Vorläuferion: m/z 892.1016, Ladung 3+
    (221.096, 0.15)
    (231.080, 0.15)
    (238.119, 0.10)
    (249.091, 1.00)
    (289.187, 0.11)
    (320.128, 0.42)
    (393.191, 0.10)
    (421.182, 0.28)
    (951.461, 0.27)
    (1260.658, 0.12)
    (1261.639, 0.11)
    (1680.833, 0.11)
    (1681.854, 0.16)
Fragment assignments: 289.187 -> y3; 951.461 -> y9; 1260.658 -> y12; 1680.833 -> y16; 249.091 -> b2; 320.128 -> b3; 231.080 -> b2-H2O; 221.096 -> a2; 421.182 -> internal PGEH
Possible peptides:
  M(+15.99)TAEGFDLLPGEHPIVPVM(+15.99)FGDAAK, probability 90%
PTMs: oxidation on M1 and oxidation on M19
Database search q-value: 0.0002
Residues whose order the peaks leave open: M1-T2, E4-L9, P10-H13, P14-V16, P17-D22, A23-K25

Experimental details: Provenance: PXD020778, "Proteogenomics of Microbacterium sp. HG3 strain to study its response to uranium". The sample originates from Microbacterium sp. Sample details: strain: HG3. Enzymatic digestion was performed using trypsin. Mass spectrometer used: Q Exactive HF.